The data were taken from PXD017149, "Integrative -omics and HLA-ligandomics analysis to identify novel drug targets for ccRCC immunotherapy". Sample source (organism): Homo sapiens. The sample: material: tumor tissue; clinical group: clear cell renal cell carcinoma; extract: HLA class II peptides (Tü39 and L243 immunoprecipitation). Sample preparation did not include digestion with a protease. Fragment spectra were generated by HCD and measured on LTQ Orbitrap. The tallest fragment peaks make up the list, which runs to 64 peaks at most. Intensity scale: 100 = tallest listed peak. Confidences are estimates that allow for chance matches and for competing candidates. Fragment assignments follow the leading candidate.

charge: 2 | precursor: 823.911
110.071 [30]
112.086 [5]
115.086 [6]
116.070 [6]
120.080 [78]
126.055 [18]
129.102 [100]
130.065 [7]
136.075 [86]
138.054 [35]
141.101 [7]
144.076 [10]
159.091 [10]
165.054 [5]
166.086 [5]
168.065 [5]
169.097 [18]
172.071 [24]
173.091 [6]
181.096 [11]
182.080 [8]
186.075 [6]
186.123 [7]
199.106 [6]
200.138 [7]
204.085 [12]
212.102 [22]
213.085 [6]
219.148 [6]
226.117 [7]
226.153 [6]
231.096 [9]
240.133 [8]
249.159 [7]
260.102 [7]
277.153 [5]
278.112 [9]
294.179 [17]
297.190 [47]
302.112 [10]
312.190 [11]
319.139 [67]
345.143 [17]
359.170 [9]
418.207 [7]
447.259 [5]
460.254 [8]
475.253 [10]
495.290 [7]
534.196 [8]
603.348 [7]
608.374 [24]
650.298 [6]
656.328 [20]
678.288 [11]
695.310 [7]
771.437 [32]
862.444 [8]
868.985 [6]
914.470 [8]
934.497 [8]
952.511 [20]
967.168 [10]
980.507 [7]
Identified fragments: 120.08 immonium F | 136.08 immonium Y | 144.08 a_2+ | 172.07 b_2+ | 182.08 y_1+ | 294.18 internal PTL-H2O | 297.19 internal PAK | 302.11 b_3-NH3+ | 312.19 internal PTL | 319.14 b_3+ | 345.14 y_2+ | 418.21 b_4+ | 460.25 internal YPAK | 475.25 internal PTLY | 495.29 internal PAKPT | 608.37 internal PAKPTL | 656.33 y_5+ | 678.29 b_6-NH3+ | 695.31 b_6+ | 934.50 y_8-H2O+ | 952.51 y_8+
Suggested sequence: NGFVNYPAKPTLYY, 99%
PTMs: none; Elemental formula: C80H111N17O21; Calculated monoisotopic mass: 1645.8140 Da; Bond coverage: 7 of 13; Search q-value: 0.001